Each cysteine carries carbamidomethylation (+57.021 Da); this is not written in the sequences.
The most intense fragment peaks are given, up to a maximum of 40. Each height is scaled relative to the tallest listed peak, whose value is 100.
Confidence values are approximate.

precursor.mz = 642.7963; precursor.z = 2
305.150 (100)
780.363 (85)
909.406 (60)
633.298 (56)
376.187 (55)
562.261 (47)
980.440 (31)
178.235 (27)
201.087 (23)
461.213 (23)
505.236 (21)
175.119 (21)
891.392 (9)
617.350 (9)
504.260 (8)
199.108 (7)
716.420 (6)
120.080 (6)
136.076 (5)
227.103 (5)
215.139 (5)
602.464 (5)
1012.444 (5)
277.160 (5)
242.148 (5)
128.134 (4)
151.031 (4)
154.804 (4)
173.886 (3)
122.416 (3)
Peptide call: [+27.9949]-YLAEFATGNDR
Probability: 0.90
Modifications: formylation on the N-terminus
Elemental formula: C56H81N15O20
Precursor mass error: -0.1 ppm
Explained intensity: 85%
Order not shown by the fragments: Y1-L2, G8-D10
Marked peaks: 120.080 (imm(F)), 136.076 (imm(Y)), 175.119 (y1), 201.087 (int. AE), 277.160 (a2), 305.150 (b2), 376.187 (b3), 461.213 (y4), 505.236 (b4), 562.261 (y5), 633.298 (y6), 780.363 (y7), 891.392 (y8-H2O), 909.406 (y8), 980.440 (y9)

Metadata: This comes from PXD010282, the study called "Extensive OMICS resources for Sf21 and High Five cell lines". Species listed for the study: Spodoptera frugiperda and Trichoplusia ni. Recorded for this sample: strain: High Five; material: cells; extract: tryptic peptides, high pH reversed-phase prefractionated; method: MaxQuant Andromeda peak list, HCD FTMS. Peptides were produced with trypsin as the protease. These are deconvoluted peaks, so an ion of higher charge, the precursor included, can appear at its 1+ m/z.